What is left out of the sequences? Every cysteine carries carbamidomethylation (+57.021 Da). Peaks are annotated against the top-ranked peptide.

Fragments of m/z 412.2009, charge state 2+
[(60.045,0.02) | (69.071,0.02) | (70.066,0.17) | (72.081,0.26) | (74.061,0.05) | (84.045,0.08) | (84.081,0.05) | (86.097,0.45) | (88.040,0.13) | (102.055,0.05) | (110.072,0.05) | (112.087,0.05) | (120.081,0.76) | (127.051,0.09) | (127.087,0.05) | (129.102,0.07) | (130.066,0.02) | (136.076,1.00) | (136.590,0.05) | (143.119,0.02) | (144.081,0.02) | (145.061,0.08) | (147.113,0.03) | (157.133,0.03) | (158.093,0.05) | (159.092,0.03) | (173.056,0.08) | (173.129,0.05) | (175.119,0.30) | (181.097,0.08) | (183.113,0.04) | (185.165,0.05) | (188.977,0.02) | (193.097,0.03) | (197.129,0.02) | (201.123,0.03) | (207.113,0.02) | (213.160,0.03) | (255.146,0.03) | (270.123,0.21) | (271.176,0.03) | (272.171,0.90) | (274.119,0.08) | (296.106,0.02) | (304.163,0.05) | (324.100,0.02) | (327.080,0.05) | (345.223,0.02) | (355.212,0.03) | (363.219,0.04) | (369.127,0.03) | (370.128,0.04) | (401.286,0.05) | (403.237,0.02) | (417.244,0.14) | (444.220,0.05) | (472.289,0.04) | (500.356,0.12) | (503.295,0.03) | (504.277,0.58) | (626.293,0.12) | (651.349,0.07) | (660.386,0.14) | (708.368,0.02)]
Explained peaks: immonium S 60.045, immonium E-H2O 84.045, immonium L/I 86.097, a1 88.040, immonium E 102.055, immonium R-NH3 112.087, immonium F 120.081, a2 145.061, y1-NH3 158.093, b2 173.056, y1 175.119, y2 304.163, y3 417.244, y4 504.277, y5 651.349, y6 708.368
Top candidate: DGFSLER
Certainty: 99%
Elemental formula: C35H54N10O13 | Theoretical neutral mass: 822.3872 Da | Mass error: +0.1 ppm | Share of listed intensity explained: 40% | Neutral mass: 822.387 Da | Stretches of unproven order: none

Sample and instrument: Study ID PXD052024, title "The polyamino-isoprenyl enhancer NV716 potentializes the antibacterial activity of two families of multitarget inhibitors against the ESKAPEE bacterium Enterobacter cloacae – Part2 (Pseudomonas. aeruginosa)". The biological source of the sample is Pseudomonas aeruginosa BWHPSA046. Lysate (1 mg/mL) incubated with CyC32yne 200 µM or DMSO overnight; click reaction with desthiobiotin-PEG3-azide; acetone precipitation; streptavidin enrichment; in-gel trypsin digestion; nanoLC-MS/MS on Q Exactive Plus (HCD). The sample: strain: PAO1; material: total cell lysate; extract: streptavidin enrichment of desthiobiotin-clicked proteins. The digesting enzyme was trypsin. The mass spectrometer was Q Exactive Plus. Multiply charged fragments may be listed at their singly charged m/z, since the data were charge-deconvoluted.